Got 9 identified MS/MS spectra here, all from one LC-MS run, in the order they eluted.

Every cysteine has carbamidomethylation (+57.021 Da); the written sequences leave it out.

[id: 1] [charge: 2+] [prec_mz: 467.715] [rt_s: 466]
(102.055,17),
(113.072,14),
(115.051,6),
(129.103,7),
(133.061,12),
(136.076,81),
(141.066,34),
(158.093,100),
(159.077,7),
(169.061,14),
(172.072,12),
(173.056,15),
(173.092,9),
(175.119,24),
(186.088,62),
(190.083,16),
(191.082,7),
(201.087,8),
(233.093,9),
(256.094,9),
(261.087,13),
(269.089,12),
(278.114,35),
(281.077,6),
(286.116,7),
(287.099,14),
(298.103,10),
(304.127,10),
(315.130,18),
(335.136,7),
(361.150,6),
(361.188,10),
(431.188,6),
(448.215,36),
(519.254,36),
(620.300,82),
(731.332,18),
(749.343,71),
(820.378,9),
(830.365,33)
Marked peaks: 175.119 -> y1 +R | 448.215 -> y4 +SGE | 519.254 -> y5 +A | 620.300 -> y6 +T | 749.343 -> y7 +E | 820.378 -> y8 +A | 186.088 -> b2 +NA | 315.130 -> b3 +E | 431.188 -> y4-NH3 | 731.332 -> y7-H2O | 169.061 -> b2-NH3 | 298.103 -> b3-NH3 | 158.093 -> a2 | 141.066 -> internal AS-H2O | 159.077 -> internal AS | 173.092 -> internal TA | 201.087 -> internal AE | 102.055 -> immonium E
Candidate: NAETASGER (very high)
Mods: none | Neutral mass: 933.415 Da

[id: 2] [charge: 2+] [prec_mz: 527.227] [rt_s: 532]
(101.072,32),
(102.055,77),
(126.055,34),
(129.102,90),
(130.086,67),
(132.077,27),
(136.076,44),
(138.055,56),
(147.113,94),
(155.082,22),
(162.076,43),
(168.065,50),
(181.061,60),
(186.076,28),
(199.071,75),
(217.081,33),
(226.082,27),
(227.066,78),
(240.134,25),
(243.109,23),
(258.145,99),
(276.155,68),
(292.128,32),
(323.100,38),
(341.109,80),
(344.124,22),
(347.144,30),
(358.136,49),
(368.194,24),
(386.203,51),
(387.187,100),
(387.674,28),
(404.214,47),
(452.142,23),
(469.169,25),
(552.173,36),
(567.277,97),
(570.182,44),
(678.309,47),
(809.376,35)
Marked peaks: 147.113 -> y1 +K | 276.155 -> y2 +E | 404.214 -> y3 +Q | 567.277 -> y4 +Y | 809.376 -> y6 +NQ | 129.102 -> y1-H2O | 130.086 -> y1-NH3 | 258.145 -> y2-H2O | 386.203 -> y3-H2O | 387.187 -> y3-NH3 | 678.309 -> y5-NH3 | 227.066 -> b2-H2O | 341.109 -> b3-H2O | 469.169 -> b4-H2O | 102.055 -> a1 | 217.081 -> a2 | 243.109 -> internal NQ | 292.128 -> internal QY | 358.136 -> internal DNQ | 101.072 -> immonium Q | 136.076 -> immonium Y
Candidate: EDNQYQEK (very high)
Mods: none | Neutral mass: 1052.439 Da

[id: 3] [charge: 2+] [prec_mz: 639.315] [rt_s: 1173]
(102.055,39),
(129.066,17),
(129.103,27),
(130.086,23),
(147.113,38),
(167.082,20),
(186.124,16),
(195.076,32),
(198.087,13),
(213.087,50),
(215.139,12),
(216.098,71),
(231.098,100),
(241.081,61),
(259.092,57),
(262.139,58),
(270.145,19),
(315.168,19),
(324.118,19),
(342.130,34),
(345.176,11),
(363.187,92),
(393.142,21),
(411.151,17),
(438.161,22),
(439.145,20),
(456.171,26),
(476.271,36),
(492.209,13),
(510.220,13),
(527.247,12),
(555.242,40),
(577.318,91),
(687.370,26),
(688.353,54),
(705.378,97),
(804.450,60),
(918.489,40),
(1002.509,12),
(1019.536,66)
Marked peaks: 147.113 -> y1 +K | 262.139 -> y2 +D | 363.187 -> y3 +T | 476.271 -> y4 +L | 577.318 -> y5 +T | 705.378 -> y6 +Q | 804.450 -> y7 +V | 918.489 -> y8 +N | 1019.536 -> y9 +T | 259.092 -> b2 +EE | 129.103 -> y1-H2O | 130.086 -> y1-NH3 | 345.176 -> y3-H2O | 687.370 -> y6-H2O | 688.353 -> y6-NH3 | 1002.509 -> y9-NH3 | 241.081 -> b2-H2O | 342.130 -> b3-H2O | 456.171 -> b4-H2O | 555.242 -> b5-H2O | 102.055 -> a1 | 231.098 -> a2 | 198.087 -> internal TN-H2O | 215.139 -> internal TL | 216.098 -> internal TN | 315.168 -> internal TNV
Candidate: EETNVQTLTDK (very high)
Mods: none | Neutral mass: 1276.615 Da

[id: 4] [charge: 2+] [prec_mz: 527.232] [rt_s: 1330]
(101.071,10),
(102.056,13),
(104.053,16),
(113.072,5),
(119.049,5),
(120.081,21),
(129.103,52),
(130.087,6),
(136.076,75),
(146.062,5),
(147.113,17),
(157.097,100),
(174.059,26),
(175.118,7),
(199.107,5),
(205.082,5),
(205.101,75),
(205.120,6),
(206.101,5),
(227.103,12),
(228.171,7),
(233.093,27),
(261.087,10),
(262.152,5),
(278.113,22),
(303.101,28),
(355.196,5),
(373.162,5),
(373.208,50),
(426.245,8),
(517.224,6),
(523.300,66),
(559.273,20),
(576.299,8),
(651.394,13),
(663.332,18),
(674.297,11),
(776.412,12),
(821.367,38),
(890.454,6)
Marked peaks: 147.113 -> y1 +K | 373.208 -> y3 +PE | 559.273 -> y5 +GE | 674.297 -> y6 +D | 821.367 -> y7 +F | 233.093 -> b2 +TM | 129.103 -> y1-H2O | 130.087 -> y1-NH3 | 355.196 -> y3-H2O | 205.101 -> a2 | 102.056 -> immonium E | 104.053 -> immonium M | 120.081 -> immonium F | 206.101 -> a2 13C
Candidate: TMFDGEPEK (very high)
Mods: none | Neutral mass: 1052.449 Da

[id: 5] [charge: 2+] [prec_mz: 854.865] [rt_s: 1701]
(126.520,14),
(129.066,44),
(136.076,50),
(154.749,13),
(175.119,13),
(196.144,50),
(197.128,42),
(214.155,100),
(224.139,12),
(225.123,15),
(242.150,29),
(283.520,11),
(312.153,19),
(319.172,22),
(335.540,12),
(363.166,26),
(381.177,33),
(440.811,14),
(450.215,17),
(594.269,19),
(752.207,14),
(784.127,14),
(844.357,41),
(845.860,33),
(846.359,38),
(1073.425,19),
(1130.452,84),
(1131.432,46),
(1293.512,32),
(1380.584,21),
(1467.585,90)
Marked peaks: 175.119 -> y1 +R | 319.172 -> y3 +SG | 450.215 -> y4 +M | 594.269 -> y6 +GS | 844.357 -> y8 +SY | 1073.425 -> y10 +ND | 1130.452 -> y11 +G | 1293.512 -> y12 +Y | 1467.585 -> y14 +SS | 242.150 -> b2 +QI | 224.139 -> b2-H2O | 225.123 -> b2-NH3 | 312.153 -> b3-NH3 | 214.155 -> a2 | 845.860 -> precursor-H2O²⁺ | 846.359 -> precursor-NH3²⁺ | 136.076 -> immonium Y
Candidate: QISSYGNDSYGSMSGR (very high)
Mods: none | Neutral mass: 1707.715 Da

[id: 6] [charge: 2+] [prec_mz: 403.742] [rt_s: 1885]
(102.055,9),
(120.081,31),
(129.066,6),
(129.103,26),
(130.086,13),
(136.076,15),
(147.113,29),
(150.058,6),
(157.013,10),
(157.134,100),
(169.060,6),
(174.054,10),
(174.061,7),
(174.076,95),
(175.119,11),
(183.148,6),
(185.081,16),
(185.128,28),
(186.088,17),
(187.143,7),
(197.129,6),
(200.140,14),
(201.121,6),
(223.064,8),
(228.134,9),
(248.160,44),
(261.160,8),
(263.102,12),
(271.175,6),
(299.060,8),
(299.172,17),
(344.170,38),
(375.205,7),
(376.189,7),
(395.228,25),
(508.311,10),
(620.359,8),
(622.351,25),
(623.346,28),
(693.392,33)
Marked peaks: 147.113 -> y1 +K | 248.160 -> y2 +T | 395.228 -> y3 +F | 508.311 -> y4 +I | 622.351 -> y5 +N | 693.392 -> y6 +A | 185.128 -> b2 +LA | 299.172 -> b3 +N | 129.103 -> y1-H2O | 130.086 -> y1-NH3 | 157.134 -> a2 | 271.175 -> a3 | 186.088 -> internal AN | 200.140 -> internal NI-CO | 228.134 -> internal NI | 261.160 -> internal IF | 375.205 -> internal NIF | 120.081 -> immonium F
Candidate: LANIFTK (very high)
Mods: none | Neutral mass: 805.469 Da

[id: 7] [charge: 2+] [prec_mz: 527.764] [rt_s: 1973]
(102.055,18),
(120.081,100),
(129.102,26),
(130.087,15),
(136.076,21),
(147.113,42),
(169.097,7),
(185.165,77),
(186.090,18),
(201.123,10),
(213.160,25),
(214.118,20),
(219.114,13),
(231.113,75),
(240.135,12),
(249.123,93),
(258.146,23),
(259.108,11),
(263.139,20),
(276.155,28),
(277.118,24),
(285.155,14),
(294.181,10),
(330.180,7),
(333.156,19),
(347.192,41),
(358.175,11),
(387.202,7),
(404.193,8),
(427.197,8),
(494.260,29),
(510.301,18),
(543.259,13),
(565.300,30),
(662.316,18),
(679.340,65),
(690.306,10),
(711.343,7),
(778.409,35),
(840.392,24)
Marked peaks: 147.113 -> y1 +K | 276.155 -> y2 +E | 347.192 -> y3 +A | 494.260 -> y4 +F | 565.300 -> y5 +A | 679.340 -> y6 +N | 778.409 -> y7 +V | 277.118 -> b2 +EF | 129.102 -> y1-H2O | 130.087 -> y1-NH3 | 258.146 -> y2-H2O | 662.316 -> y6-NH3 | 259.108 -> b2-H2O | 358.175 -> b3-H2O | 543.259 -> b5-H2O | 102.055 -> a1 | 249.123 -> a2 | 214.118 -> internal VN | 219.114 -> internal AF | 285.155 -> internal VNA | 333.156 -> internal NAF | 404.193 -> internal NAFA | 120.081 -> immonium F
Candidate: EFVNAFAEK (very high)
Mods: none | Neutral mass: 1053.513 Da

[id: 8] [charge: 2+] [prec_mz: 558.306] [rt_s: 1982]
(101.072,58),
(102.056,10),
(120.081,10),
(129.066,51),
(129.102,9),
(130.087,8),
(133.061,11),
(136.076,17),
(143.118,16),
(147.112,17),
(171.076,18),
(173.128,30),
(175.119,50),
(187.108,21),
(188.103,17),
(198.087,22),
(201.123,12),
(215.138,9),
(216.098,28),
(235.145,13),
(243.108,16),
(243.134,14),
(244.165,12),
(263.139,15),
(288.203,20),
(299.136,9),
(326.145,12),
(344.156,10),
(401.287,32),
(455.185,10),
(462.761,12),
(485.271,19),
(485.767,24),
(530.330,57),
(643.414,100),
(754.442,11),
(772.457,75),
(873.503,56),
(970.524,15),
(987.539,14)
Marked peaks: 175.119 -> y1 +R | 288.203 -> y2 +I | 401.287 -> y3 +L | 530.330 -> y4 +E | 643.414 -> y5 +I | 772.457 -> y6 +E | 873.503 -> y7 +T | 987.539 -> y8 +N | 129.066 -> b2 +GA | 243.108 -> b3 +N | 344.156 -> b4 +T | 754.442 -> y6-H2O | 970.524 -> y8-NH3 | 485.271 -> y8-H2O²⁺ | 485.767 -> y8-NH3²⁺ | 326.145 -> b4-H2O | 455.185 -> b5-H2O | 101.072 -> a2 | 188.103 -> internal NT-CO | 198.087 -> internal NT-H2O | 215.138 -> internal EI-CO | 216.098 -> internal NT | 243.134 -> internal EI | 102.056 -> immonium E
Candidate: GANTEIELIR (very high)
Mods: none | Neutral mass: 1114.597 Da

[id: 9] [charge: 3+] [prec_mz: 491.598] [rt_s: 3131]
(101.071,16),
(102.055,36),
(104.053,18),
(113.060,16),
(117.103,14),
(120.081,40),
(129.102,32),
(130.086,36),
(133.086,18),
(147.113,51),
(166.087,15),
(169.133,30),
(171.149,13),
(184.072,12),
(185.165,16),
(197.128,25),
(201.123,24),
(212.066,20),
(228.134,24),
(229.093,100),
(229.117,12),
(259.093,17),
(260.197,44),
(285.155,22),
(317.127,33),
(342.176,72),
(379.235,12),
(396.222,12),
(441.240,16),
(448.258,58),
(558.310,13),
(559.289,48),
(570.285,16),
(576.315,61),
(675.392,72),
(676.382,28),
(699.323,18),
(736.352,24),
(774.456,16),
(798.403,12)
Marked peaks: 147.113 -> y1 +K | 260.197 -> y2 +I | 448.258 -> y4 +GM | 576.315 -> y5 +Q | 675.392 -> y6 +V | 774.456 -> y7 +V | 229.093 -> b2 +NN | 342.176 -> b3 +I | 441.240 -> b4 +V | 570.285 -> b5 +E | 699.323 -> b6 +E | 798.403 -> b7 +V | 129.102 -> y1-H2O | 130.086 -> y1-NH3 | 559.289 -> y5-NH3 | 212.066 -> b2-NH3 | 201.123 -> internal VE-CO | 228.134 -> internal NI | 229.117 -> internal VE | 259.093 -> internal EE | 285.155 -> internal VQG | 317.127 -> internal QGM | 101.071 -> immonium Q | 102.055 -> immonium E | 104.053 -> immonium M
Candidate: NNIVEEVVQGMIK (very high)
Mods: none | Neutral mass: 1471.772 Da

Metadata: Proteins were proteolysed with trypsin. Peptides were fragmented with HCD and the spectra were recorded on Q Exactive HF.